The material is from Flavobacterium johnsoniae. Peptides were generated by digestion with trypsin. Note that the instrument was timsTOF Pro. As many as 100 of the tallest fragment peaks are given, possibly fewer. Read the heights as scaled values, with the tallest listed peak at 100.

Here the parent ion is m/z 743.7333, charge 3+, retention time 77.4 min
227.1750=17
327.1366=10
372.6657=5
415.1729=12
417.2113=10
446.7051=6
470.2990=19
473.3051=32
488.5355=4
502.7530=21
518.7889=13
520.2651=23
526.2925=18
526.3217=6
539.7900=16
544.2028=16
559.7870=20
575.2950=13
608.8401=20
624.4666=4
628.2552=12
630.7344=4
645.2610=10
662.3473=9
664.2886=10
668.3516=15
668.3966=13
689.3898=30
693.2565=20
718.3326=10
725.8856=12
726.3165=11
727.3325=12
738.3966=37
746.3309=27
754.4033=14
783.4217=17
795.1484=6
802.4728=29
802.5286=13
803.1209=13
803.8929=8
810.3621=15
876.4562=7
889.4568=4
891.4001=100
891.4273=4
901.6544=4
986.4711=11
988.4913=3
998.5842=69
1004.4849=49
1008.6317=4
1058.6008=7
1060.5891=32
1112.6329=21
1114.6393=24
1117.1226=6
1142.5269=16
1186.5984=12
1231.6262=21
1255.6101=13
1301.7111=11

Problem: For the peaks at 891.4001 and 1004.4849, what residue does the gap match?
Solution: The observed gap, 113.0848, agrees with the residue mass of leucine or isoleucine (L/I), 113.0841.

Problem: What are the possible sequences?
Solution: NHYETVFILNPVLSEVQVK
Match probability: 99%
Lower-ranked matches: none in contention

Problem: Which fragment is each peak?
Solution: 891.4001: b7 | 998.5842: y9 | 1004.4849: b8 | 473.3051: y4 | 689.3898: y6 | 802.4728: y7 | 1231.6262: b10 | 502.7530: b8++ | 1112.6329: y10 | 227.1750: IL internal | 415.1729: b3 | 726.3165: b6-H2O | 986.4711: b8-H2O | 645.2610: b5 | 372.6657: b6++

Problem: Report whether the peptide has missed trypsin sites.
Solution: Zero missed sites.

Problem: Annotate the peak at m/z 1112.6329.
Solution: m/z 1112.6329 represents y10, namely the last 10 residues (NPVLSEVQVK), charge 1+.

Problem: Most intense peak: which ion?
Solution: m/z 891.4001 is labelled b7, which refers to the first 7 residues (NHYETVF), charge 1+.